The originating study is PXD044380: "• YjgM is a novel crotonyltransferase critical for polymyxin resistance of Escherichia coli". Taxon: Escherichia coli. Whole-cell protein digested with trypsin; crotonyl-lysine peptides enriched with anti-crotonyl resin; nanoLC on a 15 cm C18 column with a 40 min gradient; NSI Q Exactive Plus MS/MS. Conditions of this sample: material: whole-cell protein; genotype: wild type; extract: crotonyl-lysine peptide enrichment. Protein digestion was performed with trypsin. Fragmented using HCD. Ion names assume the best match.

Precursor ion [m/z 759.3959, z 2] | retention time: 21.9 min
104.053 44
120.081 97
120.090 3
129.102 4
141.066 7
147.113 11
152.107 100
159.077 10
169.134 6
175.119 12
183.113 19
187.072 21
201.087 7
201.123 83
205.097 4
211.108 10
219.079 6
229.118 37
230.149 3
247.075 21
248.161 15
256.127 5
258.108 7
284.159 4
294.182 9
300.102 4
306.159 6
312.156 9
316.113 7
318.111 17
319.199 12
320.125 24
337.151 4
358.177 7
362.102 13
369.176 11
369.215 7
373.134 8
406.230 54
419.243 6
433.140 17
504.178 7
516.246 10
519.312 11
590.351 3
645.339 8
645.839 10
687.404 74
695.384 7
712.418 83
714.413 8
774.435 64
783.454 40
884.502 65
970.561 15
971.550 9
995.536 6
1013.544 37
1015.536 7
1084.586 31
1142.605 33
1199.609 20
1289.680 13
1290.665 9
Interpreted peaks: y1 147.113, y2 248.161, y3 319.199, y4 406.230, y5 519.312, y6 590.351, y7 687.404, y8 774.435, y9 970.561, y11 1142.605, y12 1289.680, y12++ 645.339, b2 229.118, y1-H2O 129.102, y2-H2O 230.149, b2-H2O 211.108, b3-H2O 358.177, a2 201.123, internal SA-H2O 141.066, internal SA 159.077, internal FG 205.097, internal SPA 256.127, internal K[Crotonyl]S 284.159, internal DK[Crotonyl] 312.156, internal FGD 320.125, internal GDK[Crotonyl] 369.176, internal SPAI 369.215, internal FGDK[Crotonyl] 516.246, imm F 120.081, y12++ iso1 645.839
Match: EVFGDK[Crotonyl]SPAISATK, near certain
Mods: crotonylation on K6
Molecular formula: C68H108N16O23
Calculated monoisotopic mass: 1516.7773 Da
Mass error: -0.1 ppm
Explained intensity: 50%
Cleavages seen: 11 of 13
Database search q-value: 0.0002
Protein: 3-oxoacyl-[acyl-carrier-protein] synthase 1 (fabB, P0A953)
Residues: 315-328
Taxon: Escherichia coli
Precursor neutral mass: 1516.777 Da
Stretches of unproven order: E1-V2, G4-D5